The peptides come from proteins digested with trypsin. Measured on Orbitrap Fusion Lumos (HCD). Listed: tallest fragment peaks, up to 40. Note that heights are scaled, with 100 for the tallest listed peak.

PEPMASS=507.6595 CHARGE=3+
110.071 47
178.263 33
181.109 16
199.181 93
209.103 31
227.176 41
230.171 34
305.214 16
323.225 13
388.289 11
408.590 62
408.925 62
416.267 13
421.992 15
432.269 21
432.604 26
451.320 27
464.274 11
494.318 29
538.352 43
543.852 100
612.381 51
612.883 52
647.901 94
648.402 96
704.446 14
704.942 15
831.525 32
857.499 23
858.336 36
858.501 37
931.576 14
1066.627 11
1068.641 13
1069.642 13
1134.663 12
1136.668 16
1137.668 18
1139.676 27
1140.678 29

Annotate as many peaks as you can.
110.071  H immonium
181.109  int AH-CO
199.181  a2
209.103  int AH
227.176  b2
305.214  cleaved tag
408.590  y8 3+
408.925  y8 3+ isotope
416.267  y5 2+
432.269  y9 3+
432.604  y9 3+ isotope
451.320  y1
464.274  int AHVR
494.318  y6 2+
538.352  y2
543.852  y7 2+
612.381  y8 2+
612.883  y8 2+ isotope
647.901  y9 2+
648.402  y9 2+ isotope
704.446  y10 2+
704.942  y10 2+ isotope
831.525  y5

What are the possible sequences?
LLAHVRPPVSK[TMTpro], 99%